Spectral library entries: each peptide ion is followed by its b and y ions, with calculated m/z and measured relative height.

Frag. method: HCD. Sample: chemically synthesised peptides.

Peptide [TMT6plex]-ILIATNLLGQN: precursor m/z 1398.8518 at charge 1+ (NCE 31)
261.119 2 [y(2)]
318.141 2 [y(3)]
343.254 46 [b(1)]
431.225 5 [y(4)]
456.338 86 [b(2)]
544.309 2 [y(5)]
569.422 100 [b(3)]
640.460 79 [b(4)]
658.352 1 [y(6)]
741.507 49 [b(5)]
759.400 1 [y(7)]
855.550 86 [b(6)]
968.634 98 [b(7)]
1081.718 50 [b(8)]
1138.740 18 [b(9)]
1266.798 14 [b(10)]

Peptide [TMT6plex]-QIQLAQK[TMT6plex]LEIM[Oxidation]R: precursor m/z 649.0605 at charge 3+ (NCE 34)
175.119 61 [y(1)]
358.229 92 [b(1)]
435.238 8 [y(3)]
471.313 49 [b(2)]
599.371 76 [b(3)]
617.363 3 [y(8)++]
634.908 58 [b(7)++]
691.450 37 [b(8)++]
712.456 39 [b(4)]
737.934 3 [y(10)++]
755.971 100 [b(9)++]
783.493 29 [b(5)]
794.476 7 [y(11)++]
812.514 29 [b(10)++]
886.031 5 [b(11)++]
911.551 22 [b(6)]

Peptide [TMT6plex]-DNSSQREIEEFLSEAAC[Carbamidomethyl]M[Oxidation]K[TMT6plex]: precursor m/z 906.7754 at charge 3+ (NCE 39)
345.197 69 [b(1)]
376.276 100 [y(1)]
459.240 17 [b(2)]
523.757 10 [b(7)++]
546.272 12 [b(3)]
580.299 5 [b(8)++]
633.304 12 [b(4)]
644.820 23 [b(9)++]
709.341 47 [b(10)++]
782.876 26 [b(11)++]
825.416 9 [y(5)]
839.418 15 [b(12)++]
882.934 9 [b(13)++]
947.455 18 [b(14)++]
982.974 8 [b(15)++]
1018.492 7 [b(16)++]
1041.491 4 [y(7)]
1417.676 7 [b(10)]

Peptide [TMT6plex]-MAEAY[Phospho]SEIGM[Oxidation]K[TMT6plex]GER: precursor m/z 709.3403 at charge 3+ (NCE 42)
175.119 100 [y(1)]
304.162 9 [y(2)]
359.724 38 [y(4)++]
432.248 51 [b(2)]
461.753 4 [y(6)++]
518.295 5 [y(7)++]
561.290 78 [b(3)]
632.328 74 [b(4)]
718.441 4 [y(4)]
875.357 21 [b(5)]
883.419 4 [b(11)++]
962.389 12 [b(6)]
1091.432 19 [b(7)]
1204.516 4 [b(8)]

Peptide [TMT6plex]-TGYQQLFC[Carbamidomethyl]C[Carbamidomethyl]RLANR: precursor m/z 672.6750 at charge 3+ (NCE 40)
175.119 82 [y(1)]
289.162 11 [y(2)]
315.196 3 [y(5)++]
331.218 19 [b(1)]
360.199 21 [y(3)]
388.239 48 [b(2)]
395.211 7 [y(6)++]
475.226 4 [y(7)++]
548.761 4 [y(8)++]
551.303 100 [b(3)]
605.303 7 [y(9)++]
629.384 4 [y(5)]
669.332 5 [y(10)++]
679.361 74 [b(4)]
733.361 6 [y(11)++]
772.371 31 [b(10)++]
789.415 3 [y(6)]
807.420 69 [b(5)]
814.893 6 [y(12)++]
843.404 14 [y(13)++]
864.432 6 [b(12)++]
920.504 21 [b(6)]
921.453 26 [b(13)++]
1067.572 7 [b(7)]
1685.800 5 [y(13)]

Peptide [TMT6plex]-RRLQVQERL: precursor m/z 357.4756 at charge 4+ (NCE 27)
132.102 7 [y(1)]
181.462 27 [b(2)+++]
193.639 4 [b(1)++]
219.157 4 [b(3)+++]
261.843 38 [b(4)+++]
271.690 9 [b(2)++]
288.203 29 [y(2)]
294.866 7 [b(5)+++]
322.690 4 [y(5)++]
328.232 100 [b(3)++]
337.552 36 [b(6)+++]
380.566 42 [b(7)+++]
392.261 16 [b(4)++]
417.246 78 [y(3)]
432.600 7 [b(8)+++]
441.795 36 [b(5)++]
443.261 16 [y(7)++]
505.825 11 [b(6)++]
521.312 2 [y(8)++]
545.304 51 [y(4)]
570.346 9 [b(7)++]
644.373 11 [y(5)]
772.431 7 [y(6)]
885.515 4 [y(7)]

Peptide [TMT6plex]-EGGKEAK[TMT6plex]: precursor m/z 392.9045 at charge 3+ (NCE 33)
224.160 7 [y(2)++]
365.700 50 [b(5)++]
376.276 71 [y(1)]
401.219 13 [b(6)++]
416.234 15 [b(2)]
447.313 100 [y(2)]
473.256 78 [b(3)]
576.355 48 [y(3)]
601.351 38 [b(4)]

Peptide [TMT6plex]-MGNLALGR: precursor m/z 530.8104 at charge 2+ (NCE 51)
175.119 59 [y(1)]
232.140 11 [y(2)]
345.224 6 [y(3)]
361.211 13 [b(1)]
416.262 7 [y(4)]
418.232 18 [b(2)]
529.346 3 [y(5)]
532.275 100 [b(3)]
643.389 1 [y(6)]
645.359 29 [b(4)]
700.410 4 [y(7)]
716.396 7 [b(5)]

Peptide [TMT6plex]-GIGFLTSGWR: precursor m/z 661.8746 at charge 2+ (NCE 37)
175.119 100 [y(1)]
287.192 66 [b(1)]
361.198 8 [y(2)]
400.276 40 [b(2)]
418.220 13 [y(3)]
457.297 41 [b(3)]
505.252 15 [y(4)]
604.366 98 [b(4)]
606.299 16 [y(5)]
717.450 73 [b(5)]
719.383 14 [y(6)]
818.497 40 [b(6)]
866.452 12 [y(7)]
905.529 27 [b(7)]
923.473 56 [y(8)]
962.551 55 [b(8)]
1036.557 16 [y(9)]
1148.630 25 [b(9)]

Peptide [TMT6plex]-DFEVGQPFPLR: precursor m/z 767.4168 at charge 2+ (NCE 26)
175.119 63 [y(1)]
345.197 83 [b(1)]
385.256 30 [y(3)]
492.266 25 [b(2)]
532.324 5 [y(4)]
595.322 2 [y(10)++]
621.308 81 [b(3)]
629.377 47 [y(5)]
720.377 53 [b(4)]
757.436 8 [y(6)]
777.398 23 [b(5)]
814.457 49 [y(7)]
905.457 100 [b(6)]
913.525 58 [y(8)]
1002.509 5 [b(7)]
1042.568 24 [y(9)]
1149.578 57 [b(8)]
1189.636 51 [y(10)]
1359.715 22 [b(10)]

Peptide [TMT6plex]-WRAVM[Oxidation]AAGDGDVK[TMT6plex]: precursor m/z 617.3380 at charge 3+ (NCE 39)
286.679 15 [b(2)++]
322.198 6 [b(3)++]
371.732 9 [b(4)++]
376.276 93 [y(1)]
416.250 5 [b(1)]
445.249 10 [b(5)++]
475.344 100 [y(2)]
480.768 7 [b(6)++]
516.287 4 [b(7)++]
544.797 2 [b(8)++]
572.351 5 [b(2)]
590.371 19 [y(3)]
602.311 15 [b(9)++]
643.388 3 [b(3)]
647.393 60 [y(4)]
688.335 13 [b(11)++]
737.869 3 [b(12)++]
742.456 4 [b(4)]
762.419 13 [y(5)]
819.441 33 [y(6)]
889.492 3 [b(5)]
890.478 13 [y(7)]
960.529 3 [b(6)]
961.515 7 [y(8)]
1375.663 2 [b(11)]

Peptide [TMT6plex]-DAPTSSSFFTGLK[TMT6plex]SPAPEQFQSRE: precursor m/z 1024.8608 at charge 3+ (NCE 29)
345.197 100 [b(1)]
416.234 75 [b(2)]
899.493 75 [b(13)++]
943.009 50 [b(14)++]
1020.474 50 [y(8)]
1027.054 50 [b(16)++]
1188.564 50 [y(10)]
1275.596 25 [y(11)]

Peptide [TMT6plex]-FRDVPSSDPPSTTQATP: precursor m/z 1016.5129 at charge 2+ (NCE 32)
116.071 7 [y(1)]
217.118 7 [y(2)]
377.239 1 [b(1)]
533.340 1 [b(2)]
567.293 28 [b(8)++]
615.819 4 [b(9)++]
648.367 17 [b(3)]
664.346 2 [b(10)++]
707.862 2 [b(11)++]
747.435 7 [b(4)]
758.386 5 [b(12)++]
802.394 2 [y(8)]
808.910 6 [b(13)++]
872.939 22 [b(14)++]
899.447 43 [y(9)]
908.457 24 [b(15)++]
931.520 1 [b(6)]
958.981 16 [b(16)++]
1018.552 3 [b(7)]
1133.579 100 [b(8)]
1230.632 1 [b(9)]
1414.716 1 [b(11)]

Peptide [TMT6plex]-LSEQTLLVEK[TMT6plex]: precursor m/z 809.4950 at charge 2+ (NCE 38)
343.254 83 [b(1)]
376.276 100 [y(1)]
430.286 35 [b(2)]
505.318 63 [y(2)]
559.329 40 [b(3)]
604.387 43 [y(3)]
687.387 32 [b(4)]
717.471 31 [y(4)]
788.435 43 [b(5)]
830.555 16 [y(5)]
901.519 41 [b(6)]
931.603 13 [y(6)]
1014.603 34 [b(7)]
1059.661 7 [y(7)]
1113.672 15 [b(8)]
1188.704 3 [y(8)]
1242.714 7 [b(9)]
1275.736 8 [y(9)]